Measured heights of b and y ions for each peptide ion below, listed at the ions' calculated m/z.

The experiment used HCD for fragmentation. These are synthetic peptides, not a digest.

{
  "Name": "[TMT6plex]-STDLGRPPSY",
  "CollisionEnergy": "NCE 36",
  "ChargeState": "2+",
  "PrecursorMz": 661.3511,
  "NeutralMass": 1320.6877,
  "data": [[182.08, 2, "y1"], [269.11, 4, "y2"], [317.20, 13, "b1"], [366.17, 25, "y3"], [418.25, 7, "b2"], [430.25, 31, "b6²⁺"], [463.22, 100, "y4"], [478.77, 2, "b7²⁺"], [527.30, 1, "b8²⁺"], [533.28, 94, "b3"], [570.81, 7, "b9²⁺"], [646.36, 29, "b4"], [676.34, 9, "y6"], [703.38, 20, "b5"], [789.43, 68, "y7"], [859.48, 11, "b6"], [904.45, 6, "y8"], [1005.50, 11, "y9"]]
}

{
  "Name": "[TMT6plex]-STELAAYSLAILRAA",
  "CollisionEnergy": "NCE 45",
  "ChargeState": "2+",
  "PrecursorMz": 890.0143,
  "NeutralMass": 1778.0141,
  "data": [[161.09, 6, "y2"], [317.20, 54, "b1"], [418.25, 26, "b2"], [430.28, 11, "y4"], [547.29, 89, "b3"], [614.40, 12, "y6"], [660.38, 63, "b4"], [731.41, 93, "b5"], [802.45, 100, "b6"], [814.51, 11, "y8"], [965.51, 25, "b7"], [977.58, 9, "y9"], [1048.61, 12, "y10"], [1052.55, 24, "b8"], [1119.65, 16, "y11"], [1165.63, 6, "b9"], [1232.74, 9, "y12"], [1236.67, 6, "b10"]]
}

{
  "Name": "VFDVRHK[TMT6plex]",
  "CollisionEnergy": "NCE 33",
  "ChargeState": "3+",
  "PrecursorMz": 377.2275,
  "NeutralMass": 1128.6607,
  "data": [[257.17, 5, "y2²⁺"], [335.22, 2, "y3²⁺"], [376.28, 9, "y1"], [384.76, 100, "y4²⁺"], [442.27, 39, "y5²⁺"], [513.33, 10, "y2"], [515.80, 45, "y6²⁺"]]
}

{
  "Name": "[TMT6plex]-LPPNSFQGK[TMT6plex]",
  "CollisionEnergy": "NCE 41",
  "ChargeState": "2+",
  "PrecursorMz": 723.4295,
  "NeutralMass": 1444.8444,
  "data": [[343.25, 100, "b1"], [376.28, 34, "y1"], [433.30, 99, "y2"], [440.31, 10, "b2"], [503.78, 6, "y7²⁺"], [552.31, 32, "y8²⁺"], [561.36, 67, "y3"], [651.40, 3, "b4"], [708.42, 33, "y4"], [738.43, 2, "b5"], [795.46, 46, "y5"], [909.50, 31, "y6"], [1006.55, 49, "y7"], [1013.56, 2, "b7"], [1103.60, 55, "y8"]]
}

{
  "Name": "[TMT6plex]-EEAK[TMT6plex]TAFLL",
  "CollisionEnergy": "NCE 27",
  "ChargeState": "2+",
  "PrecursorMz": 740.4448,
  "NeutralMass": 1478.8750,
  "data": [[245.19, 2, "y2"], [359.21, 6, "b1"], [458.78, 6, "b4²⁺"], [488.26, 7, "b2"], [509.30, 6, "b5²⁺"], [544.82, 22, "b6²⁺"], [559.29, 2, "b3"], [618.36, 64, "b7²⁺"], [674.90, 100, "b8²⁺"], [992.63, 2, "y7"], [1121.68, 2, "y8"]]
}

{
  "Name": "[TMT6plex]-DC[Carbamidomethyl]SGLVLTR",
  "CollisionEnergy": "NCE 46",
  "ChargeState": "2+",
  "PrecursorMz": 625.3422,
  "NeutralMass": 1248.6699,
  "data": [[175.12, 63, "y1"], [276.17, 12, "y2"], [345.20, 21, "b1"], [389.25, 9, "y3"], [488.32, 6, "y4"], [505.23, 12, "b2"], [592.26, 15, "b3"], [649.28, 100, "b4"], [658.42, 7, "y6"], [745.46, 8, "y7"], [762.37, 73, "b5"], [861.43, 22, "b6"], [905.49, 29, "y8"]]
}

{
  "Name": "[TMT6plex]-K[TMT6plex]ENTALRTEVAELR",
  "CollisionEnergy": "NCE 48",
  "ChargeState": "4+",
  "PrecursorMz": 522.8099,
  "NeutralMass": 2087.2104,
  "data": [[175.12, 90, "y1"], [288.20, 100, "y2"], [294.22, 11, "b1²⁺"], [358.74, 14, "b2²⁺"], [415.76, 23, "b3²⁺"], [417.25, 7, "y3"], [424.60, 4, "b7³⁺"], [458.28, 3, "b8³⁺"], [466.28, 31, "b4²⁺"], [488.28, 24, "y4"], [501.30, 24, "b9³⁺"], [501.80, 33, "b5²⁺"], [534.32, 4, "b10³⁺"], [543.82, 2, "y9²⁺"], [558.00, 2, "b11³⁺"], [558.34, 15, "b6²⁺"], [579.34, 2, "y10²⁺"], [587.35, 19, "y5"], [587.43, 2, "b1"], [601.01, 1, "b12³⁺"], [629.86, 3, "y11²⁺"], [686.88, 4, "y12²⁺"], [716.39, 8, "y6"], [751.44, 5, "b9²⁺"], [800.97, 3, "b10²⁺"], [817.44, 14, "y7"], [1002.60, 2, "b5"]]
}

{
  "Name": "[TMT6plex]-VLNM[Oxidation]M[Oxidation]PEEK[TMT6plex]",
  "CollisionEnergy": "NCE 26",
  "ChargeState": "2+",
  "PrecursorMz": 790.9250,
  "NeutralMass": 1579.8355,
  "data": [[329.24, 79, "b1"], [376.28, 65, "y1"], [442.32, 64, "b2"], [505.32, 50, "y2"], [556.37, 37, "b3"], [626.81, 25, "y8²⁺"], [703.40, 34, "b4"], [731.41, 100, "y4"], [850.44, 56, "b5"], [878.45, 27, "y5"], [1076.53, 29, "b7"], [1139.53, 36, "y7"], [1205.57, 36, "b8"], [1252.61, 49, "y8"]]
}

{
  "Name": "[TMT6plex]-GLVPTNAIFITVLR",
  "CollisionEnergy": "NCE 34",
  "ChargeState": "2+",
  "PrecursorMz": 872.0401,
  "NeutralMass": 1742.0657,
  "data": [[175.12, 18, "y1"], [287.19, 14, "b1"], [400.28, 59, "b2"], [499.34, 86, "b3"], [748.47, 9, "y6"], [882.52, 9, "b7"], [932.59, 5, "y8"], [995.61, 14, "b8"], [1142.68, 5, "b9"], [1147.68, 5, "y10"], [1244.74, 100, "y11"], [1343.80, 14, "y12"]]
}